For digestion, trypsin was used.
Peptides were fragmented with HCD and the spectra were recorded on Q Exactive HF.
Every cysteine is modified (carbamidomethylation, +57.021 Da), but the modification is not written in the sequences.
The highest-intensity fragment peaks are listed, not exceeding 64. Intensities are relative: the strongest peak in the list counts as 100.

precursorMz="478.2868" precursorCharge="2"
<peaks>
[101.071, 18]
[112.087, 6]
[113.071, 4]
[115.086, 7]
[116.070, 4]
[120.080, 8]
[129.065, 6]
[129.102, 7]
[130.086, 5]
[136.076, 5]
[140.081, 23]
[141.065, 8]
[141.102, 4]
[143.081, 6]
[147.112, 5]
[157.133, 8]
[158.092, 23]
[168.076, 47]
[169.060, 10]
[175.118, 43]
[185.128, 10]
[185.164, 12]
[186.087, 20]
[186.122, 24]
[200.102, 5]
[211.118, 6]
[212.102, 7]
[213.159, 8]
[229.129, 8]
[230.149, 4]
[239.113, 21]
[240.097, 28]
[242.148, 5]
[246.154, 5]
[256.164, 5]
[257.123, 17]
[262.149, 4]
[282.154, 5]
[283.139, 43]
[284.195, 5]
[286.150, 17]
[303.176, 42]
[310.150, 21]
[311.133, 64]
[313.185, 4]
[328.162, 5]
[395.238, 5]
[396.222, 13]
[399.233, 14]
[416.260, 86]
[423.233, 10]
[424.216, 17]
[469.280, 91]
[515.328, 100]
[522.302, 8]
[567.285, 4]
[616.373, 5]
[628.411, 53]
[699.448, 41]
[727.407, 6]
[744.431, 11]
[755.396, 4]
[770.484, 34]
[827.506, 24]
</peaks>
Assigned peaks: [(175.118, "y1 +R"), (246.154, "y2 +A"), (303.176, "y3 +G"), (416.260, "y4 +L"), (515.328, "y5 +V"), (628.411, "y6 +L"), (699.448, "y7 +A"), (770.484, "y8 +A"), (827.506, "y9 +G"), (186.087, "b2 +QG"), (257.123, "b3 +A"), (328.162, "b4 +A"), (286.150, "y3-NH3"), (399.233, "y4-NH3"), (168.076, "b2-H2O"), (169.060, "b2-NH3"), (239.113, "b3-H2O"), (240.097, "b3-NH3"), (310.150, "b4-H2O"), (311.133, "b4-NH3"), (423.233, "b5-H2O"), (424.216, "b5-NH3"), (522.302, "b6-H2O"), (101.071, "a1"), (158.092, "a2"), (229.129, "a3"), (469.280, "precursor-H2O++"), (115.086, "internal AA-CO"), (129.065, "internal GA"), (143.081, "internal AA"), (157.133, "internal AL-CO"), (185.128, "internal AL"), (185.164, "internal LV-CO"), (200.102, "internal GAA"), (213.159, "internal LV"), (242.148, "internal LGA"), (256.164, "internal AAL"), (284.195, "internal ALV"), (313.185, "internal GAAL"), (112.087, "R-NH3 immonium")]
Possible sequences: {"QGAALVLGAR": "99%"}
PTMs: none
Molecular formula: C41H74N14O12
Theoretical neutral mass: 954.5611 Da
Mass error: -2.1 ppm
Bond coverage: 9 of 9
Measured neutral mass: 954.559 Da
Stretches of unproven order: none